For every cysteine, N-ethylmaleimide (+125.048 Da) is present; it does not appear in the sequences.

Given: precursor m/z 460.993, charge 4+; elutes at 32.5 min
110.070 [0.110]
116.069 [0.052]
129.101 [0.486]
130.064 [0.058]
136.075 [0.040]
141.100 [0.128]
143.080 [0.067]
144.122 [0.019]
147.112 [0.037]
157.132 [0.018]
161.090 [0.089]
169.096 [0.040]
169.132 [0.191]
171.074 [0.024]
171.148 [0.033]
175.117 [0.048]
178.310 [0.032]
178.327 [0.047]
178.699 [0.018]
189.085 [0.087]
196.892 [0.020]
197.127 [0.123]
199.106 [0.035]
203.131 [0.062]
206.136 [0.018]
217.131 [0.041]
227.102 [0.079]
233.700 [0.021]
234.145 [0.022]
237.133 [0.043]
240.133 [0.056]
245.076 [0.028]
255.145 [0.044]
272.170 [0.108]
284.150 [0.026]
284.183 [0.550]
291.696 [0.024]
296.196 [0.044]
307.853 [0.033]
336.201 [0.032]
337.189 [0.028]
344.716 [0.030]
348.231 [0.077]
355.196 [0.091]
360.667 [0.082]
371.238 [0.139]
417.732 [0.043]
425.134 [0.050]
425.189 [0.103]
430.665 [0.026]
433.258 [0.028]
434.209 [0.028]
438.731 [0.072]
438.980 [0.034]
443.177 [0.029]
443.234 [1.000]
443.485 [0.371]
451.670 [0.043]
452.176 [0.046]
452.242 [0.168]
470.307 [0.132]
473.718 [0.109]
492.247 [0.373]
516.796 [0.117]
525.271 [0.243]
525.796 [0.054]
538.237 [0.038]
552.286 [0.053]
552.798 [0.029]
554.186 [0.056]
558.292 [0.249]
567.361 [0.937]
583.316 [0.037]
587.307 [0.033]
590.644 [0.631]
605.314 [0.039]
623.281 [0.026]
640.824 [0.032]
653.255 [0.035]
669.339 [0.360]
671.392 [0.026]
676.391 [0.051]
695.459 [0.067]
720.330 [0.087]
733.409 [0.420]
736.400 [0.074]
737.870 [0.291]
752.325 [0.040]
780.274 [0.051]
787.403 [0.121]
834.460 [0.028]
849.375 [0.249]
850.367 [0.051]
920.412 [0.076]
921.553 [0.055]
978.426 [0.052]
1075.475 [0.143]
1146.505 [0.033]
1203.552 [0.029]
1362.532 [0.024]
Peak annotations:
110.070: Imm-H
141.100: a(2)
169.096: b(2)
169.132: PV-CO internal
175.117: y(1)
197.127: PV internal
199.106: EP-CO internal
227.102: EP internal
237.133: VH internal
245.076: DE internal
255.145: y(2)-NH3
272.170: y(2)
284.183: y(5)++
296.196: PVV internal
307.853: y(8)+++
336.201: VVH internal
337.189: PEK-H2O internal
348.231: y(6)++
355.196: PEK internal
371.238: y(3)
433.258: PVVH internal
443.234: y(16)++++
443.485: y(16)++++ isotope
470.307: y(4)
492.247: y(13)+++
516.796: y(9)-H2O++
525.271: y(14)+++
525.796: y(9)++
558.292: y(15)+++
567.361: y(5)
583.316: y(10)++
590.644: y(16)+++
640.824: y(11)++
669.339: y(12)++
695.459: y(6)
737.870: y(13)++
787.403: y(14)++
920.412: b(9)
921.553: y(8)
1146.505: b(11)
Best match: APVVHGDDEPEKPVVPR (0.99)
Molecular formula: C81H129N23O26
Calculated mass: 1839.9479 Da
Intensity explained: 65%
Cleavages seen: 15 of 16

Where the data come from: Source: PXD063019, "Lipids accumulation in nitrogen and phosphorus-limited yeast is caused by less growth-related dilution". The study's record names Yarrowia lipolytica and Rhodotorula toruloides. Digested with trypsin. Precursors were fragmented using HCD.